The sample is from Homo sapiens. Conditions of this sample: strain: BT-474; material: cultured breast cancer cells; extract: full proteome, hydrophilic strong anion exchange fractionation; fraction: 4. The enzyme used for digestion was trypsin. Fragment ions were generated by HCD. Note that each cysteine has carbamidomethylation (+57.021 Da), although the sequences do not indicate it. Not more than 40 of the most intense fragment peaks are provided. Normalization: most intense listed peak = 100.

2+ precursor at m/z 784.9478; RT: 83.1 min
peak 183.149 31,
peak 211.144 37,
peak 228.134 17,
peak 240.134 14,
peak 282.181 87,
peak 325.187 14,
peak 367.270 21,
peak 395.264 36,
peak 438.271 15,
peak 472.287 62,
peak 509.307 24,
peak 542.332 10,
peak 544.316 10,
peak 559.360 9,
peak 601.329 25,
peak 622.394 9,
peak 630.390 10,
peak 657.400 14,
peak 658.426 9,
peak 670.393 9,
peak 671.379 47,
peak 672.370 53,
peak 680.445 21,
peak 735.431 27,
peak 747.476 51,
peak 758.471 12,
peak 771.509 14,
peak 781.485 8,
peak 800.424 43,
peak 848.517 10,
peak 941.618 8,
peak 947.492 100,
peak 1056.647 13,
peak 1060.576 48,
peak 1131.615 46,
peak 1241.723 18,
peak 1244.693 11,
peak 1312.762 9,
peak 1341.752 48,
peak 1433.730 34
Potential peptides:
* [+43.0058]-AIPLAIFQAEPTVR (90%)
Elemental formula: C72H117N19O20
Theoretical neutral mass: 1567.8722 Da
Matched intensity: 71%
Bonds covered: 9 of 13
Precursor neutral mass: 1567.881 Da
Residues whose order the peaks leave open: A1-I2, P11-R14
Peak assignments: 472.287 = y4, 601.329 = y5, 672.370 = y6, 800.424 = y7, 947.492 = y8, 1060.576 = y9, 1131.615 = y10, 1244.693 = y11, 1341.752 = y12, 671.379 = y12^2+, 228.134 = b2, 325.187 = b3, 438.271 = b4, 509.307 = b5, 622.394 = b6, 183.149 = int. IP-28, 211.144 = int. IP, 282.181 = int. PLA, 395.264 = int. IPLA, 542.332 = int. PLAIF, 670.393 = int. PLAIFQ